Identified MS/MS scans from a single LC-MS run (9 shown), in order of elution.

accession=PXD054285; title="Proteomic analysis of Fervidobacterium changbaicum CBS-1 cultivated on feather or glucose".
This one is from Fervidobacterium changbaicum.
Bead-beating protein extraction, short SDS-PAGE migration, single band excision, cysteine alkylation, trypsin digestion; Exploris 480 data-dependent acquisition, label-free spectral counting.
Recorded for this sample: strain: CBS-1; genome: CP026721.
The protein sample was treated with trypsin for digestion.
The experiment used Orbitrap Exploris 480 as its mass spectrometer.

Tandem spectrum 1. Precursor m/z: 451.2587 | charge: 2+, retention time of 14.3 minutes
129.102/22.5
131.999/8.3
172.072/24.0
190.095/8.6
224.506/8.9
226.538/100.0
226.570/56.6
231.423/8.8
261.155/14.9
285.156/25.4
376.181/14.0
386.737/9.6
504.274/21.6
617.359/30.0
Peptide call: NGLIKDGGK, secure, 99%
Fragment annotation: 261.155: y3, 376.181: y4, 504.274: y5, 617.359: y6, 172.072: b2, 285.156: b3, 129.102: y1-H2O

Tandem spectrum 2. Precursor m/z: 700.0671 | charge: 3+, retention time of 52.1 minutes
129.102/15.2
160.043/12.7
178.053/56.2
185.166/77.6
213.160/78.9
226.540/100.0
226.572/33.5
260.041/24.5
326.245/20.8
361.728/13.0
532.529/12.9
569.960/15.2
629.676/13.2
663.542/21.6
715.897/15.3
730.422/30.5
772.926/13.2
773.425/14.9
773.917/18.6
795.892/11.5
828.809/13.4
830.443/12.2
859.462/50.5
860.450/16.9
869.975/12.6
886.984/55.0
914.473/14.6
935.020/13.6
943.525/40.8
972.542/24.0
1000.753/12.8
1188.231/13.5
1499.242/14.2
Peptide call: LVILDNKSDKIEAANVVTR, probable, 90%
Fragment annotation: 730.422: y7, 859.462: y8, 972.542: y9, 715.897: y13^2+, 772.926: y14^2+, 830.443: y15^2+, 886.984: y16^2+, 943.525: y17^2+, 213.160: b2, 326.245: b3, 935.020: y17-NH3^2+, 185.166: a2, 773.425: y14^2+ isotope

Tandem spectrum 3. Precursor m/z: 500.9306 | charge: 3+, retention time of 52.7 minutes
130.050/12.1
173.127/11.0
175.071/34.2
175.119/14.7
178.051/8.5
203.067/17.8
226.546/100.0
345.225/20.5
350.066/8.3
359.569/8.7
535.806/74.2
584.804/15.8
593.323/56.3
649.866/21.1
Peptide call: DSIDLRDNNIGIR, probable, 90%
Fragment annotation: 175.119: y1, 345.225: y3, 535.806: y9^2+, 593.323: y10^2+, 649.866: y11^2+, 203.067: b2, 584.804: y10-NH3^2+, 175.071: a2

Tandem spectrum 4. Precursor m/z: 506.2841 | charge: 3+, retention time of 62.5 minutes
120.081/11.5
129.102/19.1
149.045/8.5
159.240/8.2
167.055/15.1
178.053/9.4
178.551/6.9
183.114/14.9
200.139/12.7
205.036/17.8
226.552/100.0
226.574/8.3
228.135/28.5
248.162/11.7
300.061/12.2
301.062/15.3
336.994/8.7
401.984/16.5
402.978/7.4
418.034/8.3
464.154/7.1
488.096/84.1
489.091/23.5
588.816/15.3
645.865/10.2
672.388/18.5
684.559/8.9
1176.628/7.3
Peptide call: LNLGGFDKPDVLTK, probable, 90%
Fragment annotation: 248.162: y2, 672.388: y6, 1176.628: y11, 588.816: y11^2+, 228.135: b2, 129.102: y1-H2O, 200.139: a2, 120.081: F immonium

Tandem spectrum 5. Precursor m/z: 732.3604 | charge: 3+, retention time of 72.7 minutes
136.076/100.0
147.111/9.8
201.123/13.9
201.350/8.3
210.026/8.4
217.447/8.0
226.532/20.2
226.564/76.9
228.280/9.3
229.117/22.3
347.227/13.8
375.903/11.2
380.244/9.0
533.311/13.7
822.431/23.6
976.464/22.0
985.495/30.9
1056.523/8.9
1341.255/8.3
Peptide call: VEVKDSFGNYAYSTTWSLK, probable, 90%
Fragment annotation: 147.111: y1, 347.227: y3, 533.311: y4, 822.431: y7, 985.495: y8, 1056.523: y9, 229.117: b2, 976.464: b9, 201.123: a2, 136.076: Y immonium

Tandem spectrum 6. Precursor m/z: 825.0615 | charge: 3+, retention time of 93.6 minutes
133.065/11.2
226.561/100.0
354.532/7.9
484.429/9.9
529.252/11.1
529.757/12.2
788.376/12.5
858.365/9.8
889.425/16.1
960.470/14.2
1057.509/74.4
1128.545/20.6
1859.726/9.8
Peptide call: TDDEIFHTISSVAPATTYYWR, probable, 90%
Fragment annotation: 788.376: y5, 889.425: y6, 960.470: y7, 1057.509: y8, 529.252: y8^2+, 1128.545: y9, 858.365: b7, 529.757: y8^2+ isotope

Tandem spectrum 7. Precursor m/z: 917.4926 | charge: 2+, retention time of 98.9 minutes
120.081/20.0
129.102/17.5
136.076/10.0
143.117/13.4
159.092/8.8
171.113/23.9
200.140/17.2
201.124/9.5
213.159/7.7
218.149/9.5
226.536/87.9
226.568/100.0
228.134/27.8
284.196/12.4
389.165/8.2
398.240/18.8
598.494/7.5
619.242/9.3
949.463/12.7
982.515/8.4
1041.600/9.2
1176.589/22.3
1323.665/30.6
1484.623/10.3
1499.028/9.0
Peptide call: AVLNIFGGITDC[Carbamidomethyl]LEIAK, probable, 90%
Fragment annotation: 218.149: y2, 949.463: y8, 1176.589: y11, 1323.665: y12, 171.113: b2, 284.196: b3, 398.240: b4, 129.102: y1-H2O, 200.140: y2-H2O, 201.124: y2-NH3, 143.117: a2, 228.134: internal GGI, 120.081: F immonium

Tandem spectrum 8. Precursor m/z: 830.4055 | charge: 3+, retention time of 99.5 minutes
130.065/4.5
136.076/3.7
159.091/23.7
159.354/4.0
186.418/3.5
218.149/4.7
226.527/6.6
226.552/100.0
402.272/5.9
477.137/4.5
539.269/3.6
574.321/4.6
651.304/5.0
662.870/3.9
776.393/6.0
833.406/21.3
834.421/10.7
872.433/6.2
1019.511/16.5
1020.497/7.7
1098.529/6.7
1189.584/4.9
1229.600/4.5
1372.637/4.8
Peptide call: YGLPMPNVPEMAAVWGAMGDALAK, probable, 90%
Fragment annotation: 218.149: y2, 402.272: y4, 574.321: y6, 776.393: y8, 833.406: y9, 1019.511: y10, 1189.584: y12, 872.433: b8, 1098.529: b10, 136.076: Y immonium, 159.091: W immonium

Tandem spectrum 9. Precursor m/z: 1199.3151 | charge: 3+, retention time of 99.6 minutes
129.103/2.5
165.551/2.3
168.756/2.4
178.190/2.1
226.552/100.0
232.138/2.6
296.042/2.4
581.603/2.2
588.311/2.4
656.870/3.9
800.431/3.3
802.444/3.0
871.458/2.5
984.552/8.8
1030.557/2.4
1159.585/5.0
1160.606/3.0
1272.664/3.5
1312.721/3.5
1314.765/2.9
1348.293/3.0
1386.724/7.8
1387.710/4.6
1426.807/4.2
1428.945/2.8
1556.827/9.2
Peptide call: KAMLQDIAILTGGIVASEEVGINLEDLTLQDLGR, probable, 90%
Fragment annotation: 232.138: y2, 588.311: y5, 802.444: y7, 1030.557: y9, 1159.585: y10, 1272.664: y11, 1386.724: y12, 1556.827: y14, 800.431: b7, 871.458: b8, 984.552: b9, 1312.721: b13, 656.870: b13^2+